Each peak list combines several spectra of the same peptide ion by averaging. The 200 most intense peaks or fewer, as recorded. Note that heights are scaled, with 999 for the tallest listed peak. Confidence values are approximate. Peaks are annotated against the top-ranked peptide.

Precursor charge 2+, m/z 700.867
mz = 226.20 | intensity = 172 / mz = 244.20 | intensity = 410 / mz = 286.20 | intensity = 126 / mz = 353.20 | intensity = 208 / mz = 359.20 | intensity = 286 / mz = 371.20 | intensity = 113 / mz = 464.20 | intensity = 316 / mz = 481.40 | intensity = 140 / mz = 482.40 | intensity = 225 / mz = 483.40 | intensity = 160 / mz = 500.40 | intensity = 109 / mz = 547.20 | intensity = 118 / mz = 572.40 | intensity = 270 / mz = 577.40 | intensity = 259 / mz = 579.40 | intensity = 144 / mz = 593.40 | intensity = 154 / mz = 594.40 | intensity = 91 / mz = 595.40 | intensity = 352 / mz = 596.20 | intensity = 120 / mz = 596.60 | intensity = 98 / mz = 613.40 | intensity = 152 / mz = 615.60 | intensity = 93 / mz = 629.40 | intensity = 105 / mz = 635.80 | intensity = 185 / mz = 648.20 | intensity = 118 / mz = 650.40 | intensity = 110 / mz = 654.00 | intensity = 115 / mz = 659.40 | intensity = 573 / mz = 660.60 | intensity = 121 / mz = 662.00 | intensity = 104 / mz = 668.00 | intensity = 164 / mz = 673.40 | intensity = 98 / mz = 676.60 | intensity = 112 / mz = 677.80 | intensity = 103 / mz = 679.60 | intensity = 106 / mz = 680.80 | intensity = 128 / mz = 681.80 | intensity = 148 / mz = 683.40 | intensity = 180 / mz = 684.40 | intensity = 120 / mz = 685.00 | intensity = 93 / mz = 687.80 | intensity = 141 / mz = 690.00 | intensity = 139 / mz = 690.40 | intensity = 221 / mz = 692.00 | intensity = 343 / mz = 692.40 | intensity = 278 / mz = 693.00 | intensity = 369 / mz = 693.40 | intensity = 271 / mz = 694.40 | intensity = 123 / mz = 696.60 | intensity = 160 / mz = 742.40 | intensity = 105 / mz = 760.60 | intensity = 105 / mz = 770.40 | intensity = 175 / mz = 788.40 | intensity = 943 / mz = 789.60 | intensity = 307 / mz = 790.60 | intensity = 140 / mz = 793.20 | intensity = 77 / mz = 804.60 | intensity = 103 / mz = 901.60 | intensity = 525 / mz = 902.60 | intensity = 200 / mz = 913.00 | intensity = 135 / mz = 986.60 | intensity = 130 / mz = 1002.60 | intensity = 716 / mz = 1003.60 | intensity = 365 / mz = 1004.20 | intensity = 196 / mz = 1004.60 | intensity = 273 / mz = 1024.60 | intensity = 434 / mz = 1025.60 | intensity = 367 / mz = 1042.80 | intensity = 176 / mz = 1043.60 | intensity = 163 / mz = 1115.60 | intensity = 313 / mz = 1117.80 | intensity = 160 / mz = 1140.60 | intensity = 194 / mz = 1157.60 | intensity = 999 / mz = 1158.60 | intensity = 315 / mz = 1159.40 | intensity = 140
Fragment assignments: 244.20 (y2 +PK); 359.20 (y3 +D); 572.40 (y5 +NV); 659.40 (y6 +S); 788.40 (y7 +E); 901.60 (y8 +I); 1002.60 (y9 +T); 1115.60 (y10 +I); 286.20 (b3 +EGV); 500.40 (b5 +IT); 613.40 (b6 +I); 742.40 (b7 +E); 1157.60 (b11); 226.20 (y2-18); 770.40 (y7-18); 595.40 (b6-18); 1024.60 (b10-18); 1140.60 (b11-17); 371.20 (a4); 692.00 (precursor-18(2+)); 660.60 (y6+i); 789.60 (y7+i); 902.60 (y8+i); 1003.60 (y9+i); 1158.60 (b11+i)
Top hit: EGVITIESNVDPK (0.99)
Molecular formula: C60H101N15O23
Backbone bonds with an ion: 8 of 12
Order not shown by the fragments: E1-V3, N9-V10, P12-K13

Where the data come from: organism=Danio rerio. Fragmentation = CID. Fragment tolerance: 0.5 m/z.